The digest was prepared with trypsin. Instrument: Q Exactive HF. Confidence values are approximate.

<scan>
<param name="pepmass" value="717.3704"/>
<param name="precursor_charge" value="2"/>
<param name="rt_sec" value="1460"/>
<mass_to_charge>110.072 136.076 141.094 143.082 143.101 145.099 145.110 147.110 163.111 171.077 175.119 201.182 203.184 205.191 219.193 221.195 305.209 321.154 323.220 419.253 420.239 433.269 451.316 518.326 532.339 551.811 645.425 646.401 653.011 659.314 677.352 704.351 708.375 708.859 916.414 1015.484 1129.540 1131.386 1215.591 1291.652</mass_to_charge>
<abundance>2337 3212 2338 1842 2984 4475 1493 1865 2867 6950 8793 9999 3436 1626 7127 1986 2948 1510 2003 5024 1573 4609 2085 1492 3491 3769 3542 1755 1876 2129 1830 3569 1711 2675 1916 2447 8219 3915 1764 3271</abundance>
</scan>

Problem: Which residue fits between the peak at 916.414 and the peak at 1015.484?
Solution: Gap 99.070: valine (V), residue mass 99.068.

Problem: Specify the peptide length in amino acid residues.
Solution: Length: 9 residues.

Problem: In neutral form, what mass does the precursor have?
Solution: In daltons, 1432.726, from (m/z − 1.00728) × 2.

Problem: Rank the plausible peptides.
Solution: [iTRAQ8plex]-NVQETGYYR (99%)

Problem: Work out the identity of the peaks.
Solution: 136.076 [imm(Y)], 175.119 [y1], 321.154 [y2-NH3], 419.253 [b1], 518.326 [b2], 659.314 [y5], 708.375 [precursor-H2O++], 708.859 [precursor-NH3++], 916.414 [y7], 1015.484 [y8]